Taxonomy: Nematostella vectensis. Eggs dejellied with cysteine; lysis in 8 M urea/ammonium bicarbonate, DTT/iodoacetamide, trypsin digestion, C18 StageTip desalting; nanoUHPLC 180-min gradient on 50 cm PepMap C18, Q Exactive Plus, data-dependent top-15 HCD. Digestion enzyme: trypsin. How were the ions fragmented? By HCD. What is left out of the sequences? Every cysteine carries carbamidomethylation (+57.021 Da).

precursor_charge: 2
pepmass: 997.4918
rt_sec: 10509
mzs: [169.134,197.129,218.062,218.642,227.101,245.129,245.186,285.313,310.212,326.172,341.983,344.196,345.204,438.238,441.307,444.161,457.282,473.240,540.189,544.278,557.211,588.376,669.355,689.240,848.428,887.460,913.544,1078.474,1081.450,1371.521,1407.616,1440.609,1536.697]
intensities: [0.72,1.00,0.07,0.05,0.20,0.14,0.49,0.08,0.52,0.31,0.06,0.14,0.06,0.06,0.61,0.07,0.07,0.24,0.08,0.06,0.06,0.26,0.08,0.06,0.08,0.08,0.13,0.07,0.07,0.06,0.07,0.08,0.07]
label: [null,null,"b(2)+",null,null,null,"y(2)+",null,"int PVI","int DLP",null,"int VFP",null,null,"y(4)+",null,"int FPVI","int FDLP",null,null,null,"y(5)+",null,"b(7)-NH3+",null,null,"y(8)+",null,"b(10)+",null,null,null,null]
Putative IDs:
1) GCNGMSVFDLPEVFPVIL - good, 90%
PTMs: only the fixed ones | Molecular formula: C91H140N20O26S2 | Monoisotopic mass: 1992.9689 Da | Explained intensity: 48% | Bond coverage: 5 of 17 | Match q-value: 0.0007 | Measured neutral mass: 1992.969 Da